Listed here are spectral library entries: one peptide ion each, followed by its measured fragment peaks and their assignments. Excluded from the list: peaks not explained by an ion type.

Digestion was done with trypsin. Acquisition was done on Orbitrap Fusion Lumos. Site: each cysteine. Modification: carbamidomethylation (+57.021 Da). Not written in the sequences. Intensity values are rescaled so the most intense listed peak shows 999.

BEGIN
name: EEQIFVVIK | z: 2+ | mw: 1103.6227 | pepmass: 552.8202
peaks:
101.071, 260 [imm(Q)]
102.055, 92 [a1]
120.081, 118 [imm(F)]
129.102, 170 [y1-H2O]
130.086, 92 [y1-NH3]
147.113, 321 [y1]
185.165, 34 [internal-VI-CO]
199.144, 41 [internal-VV]
213.161, 31 [internal-VI]
214.154, 68 [internal-QI-CO]
219.149, 50 [internal-FV-CO]
231.098, 244 [a2]
240.097, 46 [internal-EQ-H2O]
241.081, 404 [b2-H2O]
242.151, 47 [internal-QI]
242.185, 32 [y2-H2O]
247.143, 135 [internal-FV]
258.109, 108 [internal-EQ]
259.093, 77 [b2]
260.196, 429 [y2]
261.159, 76 [internal-IF]
346.212, 225 [internal-FVV]
359.265, 414 [y3]
360.228, 164 [internal-IFV]
369.139, 849 [b3-H2O]
387.150, 65 [b3]
389.217, 41 [internal-QIF]
458.332, 267 [y4]
482.225, 178 [b4-H2O]
605.401, 999 [y5]
718.486, 500 [y6]
846.536, 250 [y7]
END
Conf.: 0.99